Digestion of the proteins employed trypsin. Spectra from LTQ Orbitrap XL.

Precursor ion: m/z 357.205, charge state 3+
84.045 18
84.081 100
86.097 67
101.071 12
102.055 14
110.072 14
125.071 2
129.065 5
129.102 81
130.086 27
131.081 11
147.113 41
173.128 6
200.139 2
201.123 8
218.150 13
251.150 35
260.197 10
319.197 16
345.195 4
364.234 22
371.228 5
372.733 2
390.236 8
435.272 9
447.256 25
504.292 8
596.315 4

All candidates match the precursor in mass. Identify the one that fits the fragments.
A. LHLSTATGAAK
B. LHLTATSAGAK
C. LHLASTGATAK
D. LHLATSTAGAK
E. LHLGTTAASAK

LHLASTGATAK, candidate C. b and y ions matched: 5 for A, 4 for B, 8 for C, 6 for D and 5 for E.

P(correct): 99%
Assignments:
84.081 immonium K-NH3
86.097 immonium L/I
101.071 internal GA-CO
110.072 immonium H
129.065 internal GA
129.102 y1-H2O
130.086 y1-NH3
147.113 y1
200.139 y2-H2O
201.123 y2-NH3
218.150 y2
251.150 b2
319.197 y3
364.234 b3
390.236 y4
435.272 b4
447.256 y5
504.292 b5-H2O